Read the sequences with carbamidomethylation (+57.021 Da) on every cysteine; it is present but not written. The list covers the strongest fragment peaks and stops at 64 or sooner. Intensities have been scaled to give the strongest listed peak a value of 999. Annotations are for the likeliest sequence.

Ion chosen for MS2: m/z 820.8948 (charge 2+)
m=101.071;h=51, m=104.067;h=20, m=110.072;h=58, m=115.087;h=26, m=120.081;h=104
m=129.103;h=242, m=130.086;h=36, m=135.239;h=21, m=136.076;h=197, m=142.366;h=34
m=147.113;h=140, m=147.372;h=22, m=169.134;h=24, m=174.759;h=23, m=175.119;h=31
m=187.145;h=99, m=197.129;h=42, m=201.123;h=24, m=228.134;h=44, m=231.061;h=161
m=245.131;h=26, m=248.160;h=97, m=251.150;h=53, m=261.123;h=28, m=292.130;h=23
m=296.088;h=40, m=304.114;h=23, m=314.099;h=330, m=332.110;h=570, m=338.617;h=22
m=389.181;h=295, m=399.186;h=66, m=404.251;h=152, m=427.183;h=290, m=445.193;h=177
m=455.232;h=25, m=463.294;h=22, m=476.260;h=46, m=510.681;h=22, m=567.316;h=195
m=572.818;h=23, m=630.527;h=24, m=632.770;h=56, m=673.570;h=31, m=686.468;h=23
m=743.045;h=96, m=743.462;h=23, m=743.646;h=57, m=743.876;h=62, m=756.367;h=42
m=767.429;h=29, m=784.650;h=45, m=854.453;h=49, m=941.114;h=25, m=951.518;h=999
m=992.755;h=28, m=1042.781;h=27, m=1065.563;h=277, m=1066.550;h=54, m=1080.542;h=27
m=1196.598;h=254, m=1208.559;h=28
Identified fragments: 147.113 = y1 +K | 248.160 = y2 +T | 404.251 = y4 +GV | 567.316 = y5 +Y | 767.429 = y7 +TV | 854.453 = y8 +S | 951.518 = y9 +P | 476.260 = y9(2+) | 1065.563 = y10 +N | 1196.598 = y11 +M | 231.061 = b2 +DD | 332.110 = b3 +T | 445.193 = b4 +I | 129.103 = y1-H2O | 130.086 = y1-NH3 | 314.099 = b3-H2O | 427.183 = b4-H2O | 304.114 = a3 | 201.123 = TV internal | 245.131 = IM internal | 136.076 = immonium Y
Best hit: DDTIMNPSTVYGVTK (prob. 99%)
Monoisotopic mass: 1639.7763 Da; Precursor mass error: -0.8 ppm; Explained intensity: 70%; Cleavages seen: 11 of 14; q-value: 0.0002; From protein: L-threonine 3-dehydrogenase, mitochondrial (Tb06.5F5.290, Q583Q5); Location: 145-159; Protein's organism: Trypanosoma brucei

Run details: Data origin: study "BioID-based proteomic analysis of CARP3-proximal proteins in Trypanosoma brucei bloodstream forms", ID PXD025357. Material from Trypanosoma brucei was analysed. Conditions of this sample: material: cells; time: bloodstream form. The digestion used trypsin. The instrument used was Q Exactive. Where isotope peaks gave a fragment's charge, it was converted to its singly charged m/z.